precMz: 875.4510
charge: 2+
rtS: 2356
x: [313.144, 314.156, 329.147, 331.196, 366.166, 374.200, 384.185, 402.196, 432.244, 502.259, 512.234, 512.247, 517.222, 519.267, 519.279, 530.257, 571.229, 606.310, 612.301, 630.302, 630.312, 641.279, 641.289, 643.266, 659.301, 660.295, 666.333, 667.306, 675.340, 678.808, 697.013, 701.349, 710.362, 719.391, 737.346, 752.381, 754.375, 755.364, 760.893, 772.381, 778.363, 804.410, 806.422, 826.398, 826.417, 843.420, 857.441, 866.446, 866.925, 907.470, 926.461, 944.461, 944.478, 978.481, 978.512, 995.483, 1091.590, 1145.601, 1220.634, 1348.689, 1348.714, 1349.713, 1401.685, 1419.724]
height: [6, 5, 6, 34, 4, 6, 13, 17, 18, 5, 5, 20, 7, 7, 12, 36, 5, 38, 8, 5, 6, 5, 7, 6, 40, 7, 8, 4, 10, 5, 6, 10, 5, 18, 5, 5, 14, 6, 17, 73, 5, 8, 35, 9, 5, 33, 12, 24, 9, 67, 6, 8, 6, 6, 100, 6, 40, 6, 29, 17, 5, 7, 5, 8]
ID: AASTAQEIATSLSSTPSK
Probability: 0.99
Chemical formula: C72H124N20O30 | Precursor mass error: +4.7 ppm | Backbone bonds with an ion: 14 of 17 | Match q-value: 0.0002 | Protein: Gelsolin-like domain-containing protein (NEF87_000666, A0ABY6HLJ2)
Ion assignments:
* 313.144 = b_4-H2O
* 329.147 = int AQE
* 331.196 = y_3
* 374.200 = a_5
* 384.185 = b_5-H2O
* 402.196 = b_5
* 432.244 = y_4
* 502.259 = a_6
* 512.247 = b_6-H2O
* 519.279 = y_5
* 530.257 = b_6
* 606.310 = y_6
* 641.289 = b_7-H2O
* 659.301 = b_7
* 666.333 = y_13-NH3++
* 710.362 = y_14++
* 719.391 = y_7
* 752.381 = y_15-NH3++
* 754.375 = b_8-H2O
* 755.364 = b_8-NH3
* 760.893 = y_15++
* 772.381 = b_8
* 804.410 = y_16++
* 806.422 = y_8
* 826.398 = b_9-NH3
* 843.420 = b_9
* 866.446 = precursor-H2O++
* 866.925 = precursor-NH3++
* 907.470 = y_9
* 926.461 = b_10-H2O
* 944.461 = b_10
* 978.512 = y_10
* 1091.590 = y_11
* 1220.634 = y_12
* 1348.689 = y_13
* 1401.685 = b_15-H2O

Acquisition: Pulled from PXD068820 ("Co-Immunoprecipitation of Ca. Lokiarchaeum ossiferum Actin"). organism=Candidatus Lokiarchaeum ossiferum. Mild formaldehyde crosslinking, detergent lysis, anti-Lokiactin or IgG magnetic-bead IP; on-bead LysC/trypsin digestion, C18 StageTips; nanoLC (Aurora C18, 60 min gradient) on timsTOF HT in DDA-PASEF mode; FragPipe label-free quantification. The sample: material: formaldehyde-crosslinked cell lysate; treatment: anti-Lokiactin antibody pull-down; extract: immunoprecipitation, on-bead digest. enzyme=trypsin. Spectrometer: timsTOF HT.